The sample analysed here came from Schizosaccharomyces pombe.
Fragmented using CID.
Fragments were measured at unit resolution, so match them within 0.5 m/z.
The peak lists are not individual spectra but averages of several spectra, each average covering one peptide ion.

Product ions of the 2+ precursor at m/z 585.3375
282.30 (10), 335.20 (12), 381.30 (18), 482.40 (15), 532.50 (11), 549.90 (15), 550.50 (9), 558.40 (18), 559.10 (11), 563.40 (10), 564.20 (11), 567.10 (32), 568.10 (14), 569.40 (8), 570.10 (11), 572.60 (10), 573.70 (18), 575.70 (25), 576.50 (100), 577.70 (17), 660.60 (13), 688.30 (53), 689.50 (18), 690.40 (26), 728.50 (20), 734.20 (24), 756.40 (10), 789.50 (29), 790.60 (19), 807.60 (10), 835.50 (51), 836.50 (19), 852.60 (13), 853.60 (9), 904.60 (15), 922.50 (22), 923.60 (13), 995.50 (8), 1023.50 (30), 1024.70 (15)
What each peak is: 335.20 -> y3+, 381.30 -> b3+, 482.40 -> y4+, 558.40 -> b5-NH3+, 576.50 -> precursor-H2O++, 688.30 -> b6+, 789.50 -> y7+, 790.60 -> y7+ isotope, 835.50 -> b7+, 836.50 -> b7+ isotope, 904.60 -> b8-H2O+, 922.50 -> b8+, 923.60 -> b8+ isotope, 1023.50 -> b9+, 1024.70 -> b9+ isotope
Shortlist:
1. Q[Gln->pyro-Glu]IRPPIFSTK: 0.99
Elemental formula: C55H88N14O14
Calculated mass: 1168.6604 Da
Share of listed intensity explained: 54%
From protein: 1,3-beta-glucan synthase component bgs4 (bgs4, O74475)